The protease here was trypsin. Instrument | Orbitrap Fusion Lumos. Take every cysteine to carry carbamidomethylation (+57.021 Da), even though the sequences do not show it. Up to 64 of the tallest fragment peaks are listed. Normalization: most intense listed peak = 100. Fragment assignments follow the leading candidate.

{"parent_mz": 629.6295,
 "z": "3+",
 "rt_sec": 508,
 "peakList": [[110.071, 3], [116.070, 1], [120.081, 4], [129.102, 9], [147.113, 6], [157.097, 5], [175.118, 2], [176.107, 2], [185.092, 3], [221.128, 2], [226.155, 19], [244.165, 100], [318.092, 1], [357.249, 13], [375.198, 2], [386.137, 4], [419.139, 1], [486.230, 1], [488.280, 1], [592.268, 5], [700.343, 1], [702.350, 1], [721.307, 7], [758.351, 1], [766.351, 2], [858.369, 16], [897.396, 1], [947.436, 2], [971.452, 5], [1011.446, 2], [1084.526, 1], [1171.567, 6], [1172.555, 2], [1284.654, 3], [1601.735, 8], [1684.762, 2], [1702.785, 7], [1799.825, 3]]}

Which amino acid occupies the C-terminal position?
Arginine (R)

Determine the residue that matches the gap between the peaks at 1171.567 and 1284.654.
A gap of 113.087 fits leucine or isoleucine (L/I), residue mass 113.084.

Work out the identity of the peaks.
m/z 175.118: y_1
m/z 592.268: y_5
m/z 721.307: y_6
m/z 858.369: y_7
m/z 971.452: y_8
m/z 486.230: y_8++
m/z 1084.526: y_9
m/z 1171.567: y_10
m/z 1284.654: y_11
m/z 700.343: y_12++
m/z 1601.735: y_14
m/z 1702.785: y_15
m/z 1799.825: y_16
m/z 185.092: b_2
m/z 1684.762: y_15-H2O
m/z 157.097: a_2
m/z 318.092: internal-SDD
m/z 419.139: internal-TSDD
m/z 110.071: immonium H

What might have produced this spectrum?
SPTSDDISLLHESQSDR
How sure: 99%

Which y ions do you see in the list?
y1, y5, y6, y7, y8, y9, y10, y11, y12, y14, y15 and y16.

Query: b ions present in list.
b2.

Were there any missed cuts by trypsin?
No missed cleavages.